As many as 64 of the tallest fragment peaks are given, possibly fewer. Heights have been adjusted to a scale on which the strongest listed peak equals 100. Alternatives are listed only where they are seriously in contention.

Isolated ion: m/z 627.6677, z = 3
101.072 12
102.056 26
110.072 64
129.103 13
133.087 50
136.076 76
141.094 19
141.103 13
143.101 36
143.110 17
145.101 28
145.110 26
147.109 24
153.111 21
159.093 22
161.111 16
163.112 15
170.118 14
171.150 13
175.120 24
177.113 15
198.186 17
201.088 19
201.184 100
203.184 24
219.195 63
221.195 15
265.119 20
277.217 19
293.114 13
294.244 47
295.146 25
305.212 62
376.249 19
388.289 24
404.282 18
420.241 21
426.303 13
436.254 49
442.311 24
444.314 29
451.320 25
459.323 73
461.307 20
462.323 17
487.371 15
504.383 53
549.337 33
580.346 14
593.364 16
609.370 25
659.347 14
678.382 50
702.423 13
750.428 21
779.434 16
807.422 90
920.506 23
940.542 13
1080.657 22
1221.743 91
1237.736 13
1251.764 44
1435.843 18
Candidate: [iTRAQ8plex]-MLEEIM[Oxidation]K[iTRAQ8plex]YEA
Est. probability: 99%
Close rivals: n/a
Matched intensity: 25%
From protein: Fibrinogen gamma chain (FGG, P02679)
Observed mass: 1879.981 Da
Cleavage: one end was not made by the enzyme
Stretches of unproven order: M6-K7, Y8-A10
Annotated peaks:
immonium E	102.056
immonium Y	136.076
y2-H2O+	201.088
whole tag	305.212
b1+	436.254
b2+	549.337
b3+	678.382
b7++	750.428
b4+	807.422
b5+	920.506
b7-CH4SO+	1435.843

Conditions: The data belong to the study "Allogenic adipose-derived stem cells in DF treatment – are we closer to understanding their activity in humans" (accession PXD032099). Taxon: Homo sapiens. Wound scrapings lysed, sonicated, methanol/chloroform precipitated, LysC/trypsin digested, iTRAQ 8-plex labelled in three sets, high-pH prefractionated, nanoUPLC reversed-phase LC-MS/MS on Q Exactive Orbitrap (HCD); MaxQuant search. Conditions of this sample: material: wound scraping; clinical group: neuropathic diabetic foot ulcer. Peptides were produced with trypsin as the protease. Note that the instrument was Q Exactive. These are deconvoluted peaks, so an ion of higher charge, the precursor included, can appear at its 1+ m/z.